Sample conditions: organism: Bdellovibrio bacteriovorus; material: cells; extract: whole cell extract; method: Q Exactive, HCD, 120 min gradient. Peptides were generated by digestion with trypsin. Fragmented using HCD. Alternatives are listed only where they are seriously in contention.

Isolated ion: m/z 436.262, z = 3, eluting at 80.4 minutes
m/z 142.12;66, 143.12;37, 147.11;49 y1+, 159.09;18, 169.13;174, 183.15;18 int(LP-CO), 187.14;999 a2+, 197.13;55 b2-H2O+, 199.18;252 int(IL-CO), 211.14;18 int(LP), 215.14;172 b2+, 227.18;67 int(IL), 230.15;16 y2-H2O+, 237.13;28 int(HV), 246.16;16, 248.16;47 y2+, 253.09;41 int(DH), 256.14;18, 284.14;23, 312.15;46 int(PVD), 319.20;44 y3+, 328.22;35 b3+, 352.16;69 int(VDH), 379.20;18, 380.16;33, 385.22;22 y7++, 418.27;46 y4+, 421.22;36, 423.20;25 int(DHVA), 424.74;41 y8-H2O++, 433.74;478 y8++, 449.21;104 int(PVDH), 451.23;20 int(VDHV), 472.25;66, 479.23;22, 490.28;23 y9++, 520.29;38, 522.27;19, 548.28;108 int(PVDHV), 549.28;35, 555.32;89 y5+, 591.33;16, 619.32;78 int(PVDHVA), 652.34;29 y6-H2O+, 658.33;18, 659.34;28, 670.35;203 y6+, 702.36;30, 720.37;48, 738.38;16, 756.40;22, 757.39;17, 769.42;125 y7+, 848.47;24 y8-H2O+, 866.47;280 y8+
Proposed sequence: TILLPVDHVATK (confidence 99%)
Modified residues: none
Molecular formula: C60H103N15O17
Calculated monoisotopic mass: 1305.7656 Da
Share of listed intensity explained: 82%
Bonds covered: 10 of 11
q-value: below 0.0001
Protein: Phosphoglycerate kinase (pgk, P62410)
Taxon: Bdellovibrio bacteriovorus
Order not fixed by the main ion series: T1-I2